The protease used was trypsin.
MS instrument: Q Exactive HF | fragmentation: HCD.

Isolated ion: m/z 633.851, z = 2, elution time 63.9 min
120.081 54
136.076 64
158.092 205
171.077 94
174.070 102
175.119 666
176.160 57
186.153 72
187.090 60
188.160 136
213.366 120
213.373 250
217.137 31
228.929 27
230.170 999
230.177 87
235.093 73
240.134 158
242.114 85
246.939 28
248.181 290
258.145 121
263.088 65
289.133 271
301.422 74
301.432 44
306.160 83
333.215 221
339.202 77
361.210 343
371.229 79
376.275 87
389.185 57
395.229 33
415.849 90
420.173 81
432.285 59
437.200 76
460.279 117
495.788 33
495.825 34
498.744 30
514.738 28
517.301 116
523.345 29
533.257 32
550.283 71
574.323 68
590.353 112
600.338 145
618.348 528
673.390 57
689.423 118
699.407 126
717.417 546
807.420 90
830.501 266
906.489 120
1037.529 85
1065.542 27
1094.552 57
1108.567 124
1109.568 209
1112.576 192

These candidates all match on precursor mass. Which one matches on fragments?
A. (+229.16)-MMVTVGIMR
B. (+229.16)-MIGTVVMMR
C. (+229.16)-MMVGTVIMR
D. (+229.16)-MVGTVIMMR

D

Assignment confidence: 99%
Explained peaks: y1 175.12, y2 306.16, y3 437.20, y4 550.28, y7 807.42, y8 906.49, b1 361.21, b2 460.28, b3 517.30, b4 618.35, b5 717.42, b6 830.50, y1-NH3 158.09, y2-NH3 289.13, y3-NH3 420.17, y4-NH3 533.26, b4-H2O 600.34, b5-H2O 699.41, a1 333.22, a2 432.29, a4 590.35, a5 689.42, int MM-CO 235.09, int VGT-H2O 240.13, int VGT 258.15, int MM 263.09, int GTVI 371.23, intact tag 230.17